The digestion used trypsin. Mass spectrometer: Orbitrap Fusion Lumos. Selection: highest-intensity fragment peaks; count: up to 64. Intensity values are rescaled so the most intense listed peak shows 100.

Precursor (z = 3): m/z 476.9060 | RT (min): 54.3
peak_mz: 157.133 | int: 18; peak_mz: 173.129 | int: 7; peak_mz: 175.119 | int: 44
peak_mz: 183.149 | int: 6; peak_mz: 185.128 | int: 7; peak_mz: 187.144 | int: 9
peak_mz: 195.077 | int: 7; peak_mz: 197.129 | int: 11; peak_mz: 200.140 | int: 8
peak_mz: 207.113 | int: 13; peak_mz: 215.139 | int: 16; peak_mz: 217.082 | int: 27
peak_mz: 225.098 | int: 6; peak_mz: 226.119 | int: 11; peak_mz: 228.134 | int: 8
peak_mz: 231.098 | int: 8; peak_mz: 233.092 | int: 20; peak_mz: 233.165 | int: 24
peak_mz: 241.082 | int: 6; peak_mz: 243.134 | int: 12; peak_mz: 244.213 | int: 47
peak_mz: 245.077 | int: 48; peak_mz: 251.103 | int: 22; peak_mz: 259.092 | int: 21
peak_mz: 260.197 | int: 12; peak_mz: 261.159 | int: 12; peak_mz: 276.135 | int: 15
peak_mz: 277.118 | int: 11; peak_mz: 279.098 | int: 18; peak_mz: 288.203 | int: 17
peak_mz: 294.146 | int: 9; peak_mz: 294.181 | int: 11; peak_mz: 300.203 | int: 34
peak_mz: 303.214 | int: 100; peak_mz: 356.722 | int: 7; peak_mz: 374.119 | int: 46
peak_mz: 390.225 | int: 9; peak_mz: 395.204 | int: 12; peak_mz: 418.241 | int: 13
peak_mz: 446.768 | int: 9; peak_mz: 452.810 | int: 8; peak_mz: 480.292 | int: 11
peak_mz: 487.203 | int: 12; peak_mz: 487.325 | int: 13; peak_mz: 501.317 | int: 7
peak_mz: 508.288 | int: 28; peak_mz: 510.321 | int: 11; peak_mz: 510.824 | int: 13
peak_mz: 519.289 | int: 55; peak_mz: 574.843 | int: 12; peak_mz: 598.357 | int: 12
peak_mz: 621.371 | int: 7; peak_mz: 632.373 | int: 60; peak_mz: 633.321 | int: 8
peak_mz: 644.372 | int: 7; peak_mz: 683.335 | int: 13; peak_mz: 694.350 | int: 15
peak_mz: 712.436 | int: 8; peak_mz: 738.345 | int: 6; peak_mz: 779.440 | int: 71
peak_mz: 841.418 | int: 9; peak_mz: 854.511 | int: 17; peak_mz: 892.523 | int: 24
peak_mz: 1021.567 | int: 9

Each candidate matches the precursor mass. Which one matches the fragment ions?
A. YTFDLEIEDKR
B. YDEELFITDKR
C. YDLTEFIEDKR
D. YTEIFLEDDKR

B.

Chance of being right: 99%
Peaks accounted for: 175.119 is y1+ | 251.103 is a2+ | 279.098 is b2+ | 303.214 is y2+ | 374.119 is internal DEE | 390.225 is y6++ | 418.241 is y3+ | 446.768 is y7++ | 487.203 is internal DEEL | 519.289 is y4+ | 632.373 is y5+ | 633.321 is y10++ | 779.440 is y6+ | 892.523 is y7+ | 1021.567 is y8+